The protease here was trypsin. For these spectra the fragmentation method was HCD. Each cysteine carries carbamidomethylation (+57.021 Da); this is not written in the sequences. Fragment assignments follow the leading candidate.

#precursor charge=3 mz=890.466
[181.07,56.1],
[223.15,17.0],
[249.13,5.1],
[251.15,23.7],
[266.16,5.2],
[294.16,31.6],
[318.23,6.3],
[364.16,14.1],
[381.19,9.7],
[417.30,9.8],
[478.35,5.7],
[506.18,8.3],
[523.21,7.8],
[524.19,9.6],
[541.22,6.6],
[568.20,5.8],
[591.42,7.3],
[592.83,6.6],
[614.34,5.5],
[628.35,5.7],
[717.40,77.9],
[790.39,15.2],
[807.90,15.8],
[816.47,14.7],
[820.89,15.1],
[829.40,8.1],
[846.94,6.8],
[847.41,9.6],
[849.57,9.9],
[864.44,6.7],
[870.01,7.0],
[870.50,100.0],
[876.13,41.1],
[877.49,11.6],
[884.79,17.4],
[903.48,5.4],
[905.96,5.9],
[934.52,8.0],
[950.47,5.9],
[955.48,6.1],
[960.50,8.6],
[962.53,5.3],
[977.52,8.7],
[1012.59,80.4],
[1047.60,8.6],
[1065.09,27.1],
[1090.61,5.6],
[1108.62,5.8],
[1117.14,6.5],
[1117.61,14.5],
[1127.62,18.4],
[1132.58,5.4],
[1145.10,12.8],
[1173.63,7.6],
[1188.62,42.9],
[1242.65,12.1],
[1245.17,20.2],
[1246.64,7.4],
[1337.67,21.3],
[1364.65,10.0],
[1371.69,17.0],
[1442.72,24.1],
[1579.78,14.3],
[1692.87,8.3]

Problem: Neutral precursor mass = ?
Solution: 2668.376 Da [(m/z − 1.00728) × 3].

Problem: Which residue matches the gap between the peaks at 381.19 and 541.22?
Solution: Taking the difference yields 160.03, in agreement with cysteine (C) with carbamidomethylation, residue mass 160.03.

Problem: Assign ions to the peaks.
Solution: y6 717.40, y7 816.47, y9 1012.59, y10 1127.62, y11 1242.65, y12 1371.69, y13 1442.72, y14 1579.78, y14^2 790.39, y15 1692.87, y15^2 846.94, y16^2 903.48, y19^2 1065.09, y20^2 1145.10, y21^2 1188.62, y22^2 1245.17, b1 181.07, b2 294.16, b3 381.19, b4 541.22, b7 864.44, b8 977.52, b9 1090.61, b10^2 614.34, b14^2 829.40, b4-18 523.21, a2 266.16, precursor-17^3 884.79, internal LH-28 223.15, internal LH 251.15

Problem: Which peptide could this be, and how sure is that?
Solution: [Carbamyl]-HISCPLLILHAEDDPVVPFQLGR
Confidence in the match: 0.99

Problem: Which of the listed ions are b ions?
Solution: b1, b2, b3, b4, b7, b8, b9, b10 and b14.

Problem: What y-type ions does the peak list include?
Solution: y6, y7, y9, y10, y11, y12, y13, y14, y15, y16, y19, y20, y21 and y22.

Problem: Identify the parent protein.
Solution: Lysophosphatidylserine lipase ABHD12 (ABHD12, Q8N2K0), residues 320 to 342.